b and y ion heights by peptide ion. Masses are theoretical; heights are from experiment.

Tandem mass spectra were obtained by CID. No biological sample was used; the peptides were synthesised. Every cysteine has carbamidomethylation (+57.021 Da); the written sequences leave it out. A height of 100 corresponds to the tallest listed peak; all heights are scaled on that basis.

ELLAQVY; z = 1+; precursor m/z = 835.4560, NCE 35
356.218(2) <b3>
409.208(14) <y3>
427.255(5) <b4>
480.245(5) <y4>
555.314(19) <b5>
593.329(4) <y5>
654.382(100) <b6>

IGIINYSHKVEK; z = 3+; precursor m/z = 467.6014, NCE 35
171.113(3) <b2>
284.197(2) <b3>
445.740(2) <y7++>
449.743(1) <b8++>
503.319(9) <y4>
559.304(32) <y9++>
615.846(23) <y10++>
627.846(3) <b11++>
644.356(100) <y11++>

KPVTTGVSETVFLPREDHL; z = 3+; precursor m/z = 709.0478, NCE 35
226.155(6) <b2>
269.161(6) <y2>
325.223(6) <b3>
342.208(8) <b7++>
383.696(21) <y6++>
385.724(6) <b8++>
426.271(10) <b4>
440.238(10) <y7++>
450.245(4) <b9++>
500.769(8) <b10++>
513.230(19) <y4>
527.319(17) <b5>
550.303(12) <b11++>
563.306(15) <y9++>
584.340(21) <b6>
613.830(19) <y10++>
623.838(15) <b12++>
669.331(29) <y5>
678.351(35) <y11++>
680.380(100) <b13++>
683.409(29) <b7>
721.867(10) <y12++>
728.906(6) <b14++>
766.384(81) <y6>
770.441(12) <b8>
771.402(12) <y13++>
799.912(21) <y14++>
806.956(17) <b15++>
850.436(21) <y15++>
871.478(23) <b16++>
879.468(35) <y7>
899.483(10) <b9>
900.960(46) <y16++>
928.991(29) <b17++>
950.494(25) <y17++>
997.521(65) <b18++>
999.021(52) <y18++>
1000.531(15) <b10>
1026.537(44) <y8>
1099.599(12) <b11>
1125.605(6) <y9>
1226.653(6) <y10>
1246.668(6) <b12>
1359.752(4) <b13>

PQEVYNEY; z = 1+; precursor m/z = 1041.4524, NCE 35
355.161(28) <b3>
425.167(2) <y3>
454.230(50) <b4>
588.230(4) <y4>
617.293(55) <b5>
687.298(7) <y5>
731.336(28) <b6>
816.341(7) <y6>
860.378(100) <b7>
944.400(2) <y7>

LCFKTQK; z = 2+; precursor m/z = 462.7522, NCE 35
147.113(4) <y1>
274.122(33) <b2>
275.171(7) <y2>
326.195(2) <y5++>
376.219(14) <y3>
389.699(2) <b6++>
406.210(67) <y6++>
421.190(14) <b3>
504.314(10) <y4>
549.285(3) <b4>
650.333(22) <b5>
651.382(100) <y5>
778.392(13) <b6>
811.413(10) <y6>

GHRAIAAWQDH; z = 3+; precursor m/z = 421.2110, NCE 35
136.055(4) <y2++>
156.077(9) <y1>
195.088(6) <b2>
200.085(3) <y3++>
211.617(4) <b4++>
268.159(39) <b5++>
271.104(7) <y2>
293.124(24) <y4++>
303.677(64) <b6++>
328.643(33) <y5++>
339.196(100) <b7++>
351.189(6) <b3>
364.162(21) <y6++>
399.162(63) <y3>
422.226(4) <b4>
432.235(21) <b8++>
456.222(3) <y8++>
496.265(13) <b9++>
534.273(27) <y9++>
535.310(19) <b5>
553.778(29) <b10++>
585.242(49) <y4>
606.347(20) <b6>
656.279(47) <y5>
677.384(26) <b7>
727.316(24) <y6>
863.464(1) <b8>

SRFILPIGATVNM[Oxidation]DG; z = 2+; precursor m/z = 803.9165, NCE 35
338.102(3) <y3>
391.209(2) <b3>
452.145(15) <y4>
504.293(16) <b4>
551.213(5) <y5>
578.348(2) <b11++>
617.377(100) <b5>
635.369(2) <b12++>
652.261(22) <y6>
708.887(17) <b13++>
714.430(3) <b6>
723.298(4) <y7>
760.401(3) <y14++>
766.401(16) <b14++>
780.319(17) <y8>
827.514(26) <b7>
884.535(5) <b8>
893.403(2) <y9>
955.572(28) <b9>
990.456(84) <y10>
1056.620(8) <b10>
1103.540(19) <y11>
1155.688(21) <b11>
1269.731(3) <b12>
1363.693(3) <y13>

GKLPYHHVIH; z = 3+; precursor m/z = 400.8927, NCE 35
156.077(11) <y1>
186.124(14) <b2>
253.148(11) <y4++>
269.161(4) <y2>
299.208(12) <b3>
321.677(6) <y5++>
348.695(5) <b6++>
368.229(6) <y3>
417.224(4) <b7++>
451.735(53) <y7++>
466.759(4) <b8++>
505.288(9) <y4>
508.277(100) <y8++>
523.301(20) <b9++>
559.324(3) <b5>
642.347(4) <y5>
696.383(3) <b6>
805.410(1) <y6>

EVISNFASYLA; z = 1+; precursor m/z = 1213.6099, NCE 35
671.340(3) <y6>
690.346(4) <b6>
761.383(7) <b7>
785.383(2) <y7>
848.415(6) <b8>
872.415(5) <y8>
985.499(4) <y9>
1011.478(75) <b9>
1124.562(100) <b10>

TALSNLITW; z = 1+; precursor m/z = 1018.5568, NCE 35
306.145(3) <y2>
487.251(5) <b5>
532.313(8) <y4>
600.335(37) <b6>
646.356(4) <y5>
713.419(97) <b7>
733.388(11) <y6>
814.467(100) <b8>
846.472(9) <y7>
917.509(3) <y8>

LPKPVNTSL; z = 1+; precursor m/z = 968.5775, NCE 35
339.239(4) <b3>
434.225(4) <y4>
535.360(16) <b5>
630.346(100) <y6>
649.403(18) <b6>
750.451(31) <b7>
758.441(81) <y7>
837.483(27) <b8>
855.493(27) <y8>

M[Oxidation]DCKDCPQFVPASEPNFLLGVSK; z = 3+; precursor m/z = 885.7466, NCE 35
390.235(3) <y4>
423.100(2) <b3>
487.787(5) <y9++>
503.319(3) <y5>
526.186(9) <b8++>
551.195(2) <b4>
552.308(1) <y10++>
595.824(2) <y11++>
599.720(44) <b9++>
616.403(2) <y6>
631.343(3) <y12++>
649.254(80) <b10++>
666.222(2) <b5>
679.869(100) <y13++>
697.781(3) <b11++>
729.404(12) <y14++>
733.299(8) <b12++>
763.471(2) <y7>
776.815(9) <b13++>
802.938(4) <y15++>
826.253(9) <b6>
841.336(23) <b14++>
866.967(12) <y16++>
877.514(6) <y8>
915.493(5) <y17++>
923.306(3) <b7>
946.884(1) <b16++>
974.567(39) <y9>
995.509(4) <y18++>
1020.418(2) <b17++>
1051.364(5) <b8>
1076.960(3) <b18++>
1103.609(8) <y10>
1117.070(1) <y20++>
1133.502(4) <b19++>
1162.013(1) <b20++>
1190.642(10) <y11>
1197.085(2) <y21++>
1198.433(6) <b9>
1211.547(11) <b21++>
1255.063(4) <b22++>
1261.679(4) <y12>
1297.501(37) <b10>
1358.731(90) <y13>
1457.800(3) <y14>